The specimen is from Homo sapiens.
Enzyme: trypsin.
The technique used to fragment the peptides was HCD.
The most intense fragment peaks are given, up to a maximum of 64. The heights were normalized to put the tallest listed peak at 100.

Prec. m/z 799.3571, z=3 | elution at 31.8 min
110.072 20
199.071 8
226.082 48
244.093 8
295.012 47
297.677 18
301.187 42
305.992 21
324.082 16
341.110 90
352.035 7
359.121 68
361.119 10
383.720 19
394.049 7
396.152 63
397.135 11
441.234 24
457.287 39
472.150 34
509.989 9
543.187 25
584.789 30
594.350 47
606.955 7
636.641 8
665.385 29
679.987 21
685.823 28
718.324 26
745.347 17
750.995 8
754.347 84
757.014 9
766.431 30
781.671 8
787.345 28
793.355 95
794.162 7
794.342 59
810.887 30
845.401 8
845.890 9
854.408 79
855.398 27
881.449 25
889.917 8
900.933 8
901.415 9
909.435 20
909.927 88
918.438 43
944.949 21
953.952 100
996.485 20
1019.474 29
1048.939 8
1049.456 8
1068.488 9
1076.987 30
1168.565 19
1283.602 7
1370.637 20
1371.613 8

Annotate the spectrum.
* 953.952 = y18++
* 793.355 = parent-H2O+++
* 341.110 = b3-H2O
* 909.927 = y17-NH3++
* 754.347 = y14++
* 854.408 = y16++
* 359.121 = b3
* 226.082 = b2-H2O
* 594.350 = y5
* 918.438 = y17++
* 301.187 = y3
* 457.287 = y4
* 472.150 = b4-H2O
* 766.431 = y7
* 1076.987 = y20++
* 810.887 = y15++
* 584.789 = y11++
* 1019.474 = y19++
* 665.385 = y6
* 685.823 = y13++
* 718.324 = y20+++
* 543.187 = b5-H2O
* 441.234 = y8++
* 944.949 = y18-H2O++
* 679.987 = y19+++
* 909.435 = y17-H2O++
* 110.072 = H immonium
* 996.485 = y9
* 1370.637 = y13
* 1168.565 = y11
* 383.720 = y7++
* 297.677 = y5++
* 745.347 = y14-H2O++
* 361.119 = NDM internal
* 845.890 = y16-NH3++
* 845.401 = y16-H2O++
* 244.093 = b2
* 1283.602 = y12

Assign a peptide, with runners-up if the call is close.
ENDMAQSLHSDTADDTAHRPGK (99%)